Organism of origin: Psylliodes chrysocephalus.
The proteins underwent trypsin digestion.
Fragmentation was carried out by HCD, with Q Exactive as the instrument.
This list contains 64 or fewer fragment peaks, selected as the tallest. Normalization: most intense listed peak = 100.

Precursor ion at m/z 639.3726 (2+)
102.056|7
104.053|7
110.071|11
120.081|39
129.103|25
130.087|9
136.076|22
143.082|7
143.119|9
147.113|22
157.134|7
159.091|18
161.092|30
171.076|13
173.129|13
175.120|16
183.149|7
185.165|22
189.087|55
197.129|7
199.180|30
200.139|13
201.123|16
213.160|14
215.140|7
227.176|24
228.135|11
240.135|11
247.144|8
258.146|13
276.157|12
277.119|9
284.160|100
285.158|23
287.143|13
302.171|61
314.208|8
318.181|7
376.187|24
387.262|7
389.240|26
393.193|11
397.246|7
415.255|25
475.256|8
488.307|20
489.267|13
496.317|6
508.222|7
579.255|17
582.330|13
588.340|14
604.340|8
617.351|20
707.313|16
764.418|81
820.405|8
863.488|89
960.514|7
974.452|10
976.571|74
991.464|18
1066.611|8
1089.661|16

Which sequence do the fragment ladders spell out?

The precursor at m/z 639.3726 with charge 2+ has a neutral mass of 1276.731 Da.

y ions read from the C-terminal end; the starting point is water plus a proton (19.018):
y1 147.113: +128.095 = K
y2 276.157: +129.044 = E
y3 389.240: +113.083 = L/I
y4 488.307: +99.067 = V
y5 617.351: +129.044 = E
y6 764.418: +147.067 = F
y7 863.488: +99.070 = V
y8 976.571: +113.083 = L/I
y9 1089.661: +113.090 = L/I
Remainder from the last y ion to MH+: 188.08 = maybe G + M, or S + T; order not shown

The b-ion series, read from the N-terminus, with a start of 1.007 (one proton):
b2 189.087: +188.080 = maybe G + M, or S + T; order not shown
b3 302.171: +113.084 = L/I
b4 415.255: +113.084 = L/I

From these steps alone: [gap 188.080]LLVFEVLEK. L stands for leucine or isoleucine, which have the same mass.

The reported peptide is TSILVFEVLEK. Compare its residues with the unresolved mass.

- TS: calculated 188.080, observed 188.080
Whole peptide: calculated 1276.728 Da, measured 1276.731.

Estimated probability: 0.99
Peak annotations: {"284.16": "b3-H2O", "863.49": "y7", "764.42": "y6", "976.57": "y8", "302.17": "b3", "189.09": "b2", "120.08": "immonium F", "199.18": "int. IL-CO", "161.09": "a2", "389.24": "y3", "415.26": "b4", "129.10": "y1-H2O", "227.18": "int. IL", "376.19": "int. VFE", "185.17": "int. LV-CO", "147.11": "y1", "488.31": "y4", "617.35": "y5", "201.12": "int. SI", "1089.66": "y9", "213.16": "int. LV", "171.08": "b2-H2O", "258.15": "y2-H2O", "173.13": "int. SI-CO", "276.16": "y2", "277.12": "int. FE", "130.09": "y1-NH3", "314.21": "int. SIL", "475.26": "int. VFEV", "247.14": "int. VF", "387.26": "a4", "397.25": "b4-H2O", "102.06": "immonium E", "496.32": "b5-H2O"}